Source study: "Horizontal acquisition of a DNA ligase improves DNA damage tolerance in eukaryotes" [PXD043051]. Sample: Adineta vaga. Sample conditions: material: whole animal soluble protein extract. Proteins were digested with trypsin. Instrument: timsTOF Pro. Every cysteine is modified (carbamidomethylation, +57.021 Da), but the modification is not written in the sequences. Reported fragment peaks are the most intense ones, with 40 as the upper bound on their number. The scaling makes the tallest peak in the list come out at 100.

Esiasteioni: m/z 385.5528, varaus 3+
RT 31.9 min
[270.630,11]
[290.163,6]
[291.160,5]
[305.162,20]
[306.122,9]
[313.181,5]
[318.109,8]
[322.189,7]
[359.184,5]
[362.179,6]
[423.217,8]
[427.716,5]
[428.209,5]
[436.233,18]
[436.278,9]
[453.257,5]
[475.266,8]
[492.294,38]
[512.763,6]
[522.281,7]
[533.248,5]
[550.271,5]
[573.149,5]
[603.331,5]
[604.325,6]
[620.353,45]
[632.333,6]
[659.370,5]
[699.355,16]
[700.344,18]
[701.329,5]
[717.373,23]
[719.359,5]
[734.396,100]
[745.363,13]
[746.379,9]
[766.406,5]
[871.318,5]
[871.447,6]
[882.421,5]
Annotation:
ion	m/z
y2	322.189
y4	492.294
y5	620.353
y6	734.396
y7	871.447
y7 2+	436.233
y2-NH3	305.162
y4-NH3	475.266
y5-NH3	603.331
y6-NH3	717.373
y7-NH3 2+	427.716
First choice: LGLHNQGIFR (prob. 99%)
Elemental formula: C52H83N17O13 | Monoisotopic mass: 1153.6356 Da | Precursor error: +0.8 ppm | Intensity explained: 57% | Bonds covered: 5 of 9 | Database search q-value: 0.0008 | Precursor neutral mass: 1153.637 Da | Order not shown by the fragments: L1-L3, G7-I8, F9-R10